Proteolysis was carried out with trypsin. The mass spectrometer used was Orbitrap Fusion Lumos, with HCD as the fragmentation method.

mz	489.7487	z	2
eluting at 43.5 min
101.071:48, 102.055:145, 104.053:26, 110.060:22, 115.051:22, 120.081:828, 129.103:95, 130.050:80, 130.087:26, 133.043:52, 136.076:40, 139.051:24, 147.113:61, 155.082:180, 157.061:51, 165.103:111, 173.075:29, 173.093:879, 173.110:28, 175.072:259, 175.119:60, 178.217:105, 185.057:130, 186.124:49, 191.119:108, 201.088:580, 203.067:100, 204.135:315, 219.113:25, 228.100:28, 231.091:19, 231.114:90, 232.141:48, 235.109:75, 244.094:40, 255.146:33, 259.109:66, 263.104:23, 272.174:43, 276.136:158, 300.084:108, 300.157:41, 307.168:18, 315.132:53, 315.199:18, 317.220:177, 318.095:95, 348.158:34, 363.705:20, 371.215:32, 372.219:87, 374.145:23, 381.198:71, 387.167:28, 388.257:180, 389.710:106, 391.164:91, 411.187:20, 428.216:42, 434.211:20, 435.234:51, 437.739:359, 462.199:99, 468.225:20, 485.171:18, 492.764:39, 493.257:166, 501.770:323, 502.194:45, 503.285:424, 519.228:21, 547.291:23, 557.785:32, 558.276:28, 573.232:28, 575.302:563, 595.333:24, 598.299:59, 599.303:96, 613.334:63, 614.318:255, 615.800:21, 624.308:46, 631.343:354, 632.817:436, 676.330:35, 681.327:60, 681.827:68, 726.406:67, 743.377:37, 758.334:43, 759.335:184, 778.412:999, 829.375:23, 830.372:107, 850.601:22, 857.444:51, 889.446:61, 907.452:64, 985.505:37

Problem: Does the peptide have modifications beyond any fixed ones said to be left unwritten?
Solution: None to report.

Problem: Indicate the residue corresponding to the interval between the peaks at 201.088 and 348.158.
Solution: It works out to 147.070, which fits phenylalanine (F) (residue mass 147.068).

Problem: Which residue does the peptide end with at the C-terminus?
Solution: Lysine, symbol K.

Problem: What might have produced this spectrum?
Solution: AEFQDALGK
Probability correct: 99%

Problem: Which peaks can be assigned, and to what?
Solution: {"imm Q": 101.071, "imm E": 102.055, "imm F": 120.081, "y_1-H2O": 129.103, "y_1-NH3": 130.087, "y_1": 147.113, "a_2": 173.093, "y_2-H2O": 186.124, "b_2": 201.088, "y_2": 204.135, "internal QD": 244.094, "internal FQ": 276.136, "internal DAL": 300.157, "y_6-H2O(2+)": 307.168, "internal QDA": 315.132, "y_3": 317.220, "b_3": 348.158, "y_7-NH3(2+)": 381.198, "y_4": 388.257, "y_7(2+)": 389.710, "internal FQD": 391.164, "internal QDAL": 428.216, "internal FQDA": 462.199, "y_5": 503.285, "b_5-H2O": 573.232, "y_6-H2O": 613.334, "y_6-NH3": 614.318, "y_6": 631.343, "b_7-NH3": 758.334, "y_7": 778.412, "y_8-H2O": 889.446, "y_8": 907.452}

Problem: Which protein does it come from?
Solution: Complement C4-B preproprotein (C4B, H9YW54), residues 317 to 325 (shared; other genes: 6).

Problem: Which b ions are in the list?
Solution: b2 and b3.